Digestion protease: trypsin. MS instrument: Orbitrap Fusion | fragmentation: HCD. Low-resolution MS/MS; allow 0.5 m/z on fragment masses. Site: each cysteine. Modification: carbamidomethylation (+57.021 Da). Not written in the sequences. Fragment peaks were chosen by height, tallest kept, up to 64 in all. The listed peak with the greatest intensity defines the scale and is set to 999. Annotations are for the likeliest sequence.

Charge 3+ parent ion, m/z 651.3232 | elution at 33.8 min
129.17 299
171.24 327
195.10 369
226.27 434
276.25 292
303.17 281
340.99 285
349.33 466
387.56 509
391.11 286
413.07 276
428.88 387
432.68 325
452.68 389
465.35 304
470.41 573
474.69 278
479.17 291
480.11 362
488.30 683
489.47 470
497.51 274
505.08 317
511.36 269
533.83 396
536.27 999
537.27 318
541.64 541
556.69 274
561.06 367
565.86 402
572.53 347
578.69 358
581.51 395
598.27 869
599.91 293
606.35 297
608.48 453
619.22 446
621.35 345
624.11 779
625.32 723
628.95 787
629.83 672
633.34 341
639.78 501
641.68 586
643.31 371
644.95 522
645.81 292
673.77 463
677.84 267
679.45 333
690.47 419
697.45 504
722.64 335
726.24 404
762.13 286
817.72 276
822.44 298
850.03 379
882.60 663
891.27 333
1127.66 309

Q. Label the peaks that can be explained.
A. [(276.25, "y2+"), (470.41, "y4+"), (598.27, "y5+"), (697.45, "y6+"), (882.60, "y8+"), (850.03, "y16++"), (479.17, "b10++"), (1127.66, "b12+"), (677.84, "b14++"), (606.35, "y11-H2O++"), (226.27, "a3+"), (413.07, "y3+ or y7++")]

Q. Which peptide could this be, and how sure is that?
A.
  GPVGHGFASM[+15.9949]LGQVQGHTR - 0.99

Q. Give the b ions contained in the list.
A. b10, b12 and b14.

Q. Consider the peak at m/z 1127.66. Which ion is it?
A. Peak at m/z 1127.66, assigned b12+: the first 12 residues (GPVGHGFASMLG), charge 1+.

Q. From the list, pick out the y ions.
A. y2, y4, y5, y6, y8 and y16.